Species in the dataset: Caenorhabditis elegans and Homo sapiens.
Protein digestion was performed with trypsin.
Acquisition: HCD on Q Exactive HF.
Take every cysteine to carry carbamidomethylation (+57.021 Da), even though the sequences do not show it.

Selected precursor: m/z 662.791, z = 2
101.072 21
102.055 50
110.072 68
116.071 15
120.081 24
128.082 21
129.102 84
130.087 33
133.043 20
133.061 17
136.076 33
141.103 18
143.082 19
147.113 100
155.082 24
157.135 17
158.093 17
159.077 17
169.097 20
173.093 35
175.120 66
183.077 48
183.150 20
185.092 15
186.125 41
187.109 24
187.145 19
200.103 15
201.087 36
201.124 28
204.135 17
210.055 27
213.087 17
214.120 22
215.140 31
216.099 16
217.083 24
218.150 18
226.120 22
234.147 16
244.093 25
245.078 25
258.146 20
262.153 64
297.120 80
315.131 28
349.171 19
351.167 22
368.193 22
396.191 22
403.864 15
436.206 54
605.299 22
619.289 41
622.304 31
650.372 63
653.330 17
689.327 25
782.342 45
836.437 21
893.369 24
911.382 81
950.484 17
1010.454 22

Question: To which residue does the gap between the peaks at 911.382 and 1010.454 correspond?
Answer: Peak-to-peak difference 99.072; matches valine (V), residue mass 99.068.

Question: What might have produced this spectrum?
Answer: EANVECSVSSDK
ID confidence: near certain, 99%

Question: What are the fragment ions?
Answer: a1+ 102.055; y1-H2O+ 129.102; y1-NH3+ 130.087; imm. C(cam) 133.043; y1+ 147.113; a2+ 173.093; b2-H2O+ 183.077; b2+ 201.087; b3-H2O+ 297.120; b3+ 315.131; y3+ 349.171; b4-H2O+ 396.191; y4+ 436.206; y6+ 622.304; y7+ 782.342; y8-H2O+ 893.369; y8+ 911.382; y9+ 1010.454

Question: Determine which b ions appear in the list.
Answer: b2 and b3.

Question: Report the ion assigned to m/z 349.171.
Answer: m/z 349.171, ion y3+, the last 3 residues (SDK), charge 1+.

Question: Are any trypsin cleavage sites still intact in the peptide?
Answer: Missed sites: 0.

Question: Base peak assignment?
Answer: The peak at m/z 147.113 belongs to y1+, i.e. the last residue (K), charge 1+.